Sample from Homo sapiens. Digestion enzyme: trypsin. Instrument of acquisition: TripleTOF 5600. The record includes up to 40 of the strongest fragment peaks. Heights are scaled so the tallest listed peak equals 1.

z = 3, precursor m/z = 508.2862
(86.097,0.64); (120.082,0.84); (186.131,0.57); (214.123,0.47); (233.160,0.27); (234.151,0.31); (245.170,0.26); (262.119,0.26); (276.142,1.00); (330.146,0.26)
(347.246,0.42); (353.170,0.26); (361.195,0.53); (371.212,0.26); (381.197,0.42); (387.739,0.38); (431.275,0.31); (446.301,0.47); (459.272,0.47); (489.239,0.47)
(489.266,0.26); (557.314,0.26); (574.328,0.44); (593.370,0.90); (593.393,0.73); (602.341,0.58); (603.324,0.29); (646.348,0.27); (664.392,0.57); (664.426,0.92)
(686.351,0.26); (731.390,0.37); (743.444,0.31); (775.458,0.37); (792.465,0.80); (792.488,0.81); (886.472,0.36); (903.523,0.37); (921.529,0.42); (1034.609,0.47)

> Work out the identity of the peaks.
86.097: imm(L/I)
120.082: imm(F)
214.123: b2
361.195: b3
387.739: y7-H2O 2+
446.301: y4
489.239: b4
593.370: y5
602.341: b5
646.348: y11-H2O 2+
664.392: y6
731.390: b6
792.465: y7
921.529: y8
1034.609: y9

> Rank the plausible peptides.
1) NVFQLEQAFVLSK: high

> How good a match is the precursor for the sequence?
theoretical_mz=508.2803; error=+11.6 ppm.

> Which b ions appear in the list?
b2, b3, b4, b5 and b6.

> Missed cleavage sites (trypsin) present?
None.

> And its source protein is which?
Alpha-N-acetylglucosaminidase (NAGLU, P54802), residues 700 to 712.